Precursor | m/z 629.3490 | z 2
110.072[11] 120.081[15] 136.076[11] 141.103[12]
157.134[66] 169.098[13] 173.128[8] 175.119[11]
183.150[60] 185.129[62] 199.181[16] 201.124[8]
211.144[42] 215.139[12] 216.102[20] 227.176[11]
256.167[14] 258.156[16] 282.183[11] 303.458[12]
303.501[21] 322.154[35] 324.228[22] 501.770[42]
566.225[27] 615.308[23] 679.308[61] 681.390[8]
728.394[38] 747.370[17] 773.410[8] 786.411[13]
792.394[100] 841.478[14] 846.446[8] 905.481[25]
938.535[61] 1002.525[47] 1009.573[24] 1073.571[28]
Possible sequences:
1. AIAPILLEDM[Oxidation]R [0.99]
Modified residues: oxidation on M10
Formula: C55H96N14O17S
Theoretical neutral mass: 1256.6799 Da
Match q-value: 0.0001
Source protein: Integrator complex subunit 11 (IntS11, Q9VAH9)
Protein positions: 98-108
Species: Drosophila melanogaster
Neutral mass: 1256.683 Da
Ion assignments:
110.072[11](?) 120.081[15](?) 136.076[11](?) 141.103[12](AP-28 internal)
157.134[66](a(2)) 169.098[13](AP internal) 173.128[8](?) 175.119[11](y(1))
183.150[60](PI-28 internal) 185.129[62](b(2)) 199.181[16](IL-28 internal) 201.124[8](?)
211.144[42](PI internal) 215.139[12](?) 216.102[20](?) 227.176[11](IL internal)
256.167[14](b(3)) 258.156[16](y(2)-64) 282.183[11](IAP internal) 303.458[12](?)
303.501[21](?) 322.154[35](y(2)) 324.228[22](PIL internal) 501.770[42](y(8)(2+))
566.225[27](y(4)) 615.308[23](y(5)-64) 679.308[61](y(5)) 681.390[8](?)
728.394[38](y(6)-64) 747.370[17](?) 773.410[8](?) 786.411[13](?)
792.394[100](y(6)) 841.478[14](y(7)-64) 846.446[8](?) 905.481[25](y(7))
938.535[61](y(8)-64) 1002.525[47](y(8)) 1009.573[24](y(9)-64) 1073.571[28](y(9))

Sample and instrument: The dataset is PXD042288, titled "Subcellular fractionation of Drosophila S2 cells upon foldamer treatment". This one is from Drosophila melanogaster. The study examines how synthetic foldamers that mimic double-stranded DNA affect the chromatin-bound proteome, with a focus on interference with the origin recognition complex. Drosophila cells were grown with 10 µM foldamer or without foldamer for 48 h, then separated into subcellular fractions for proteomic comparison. The sample: material: cultured cells; medium: Schneider's Drosophila medium; time: 48 h. For digestion, trypsin was used. The spectra come from Q Exactive HF, and fragmentation was by HCD.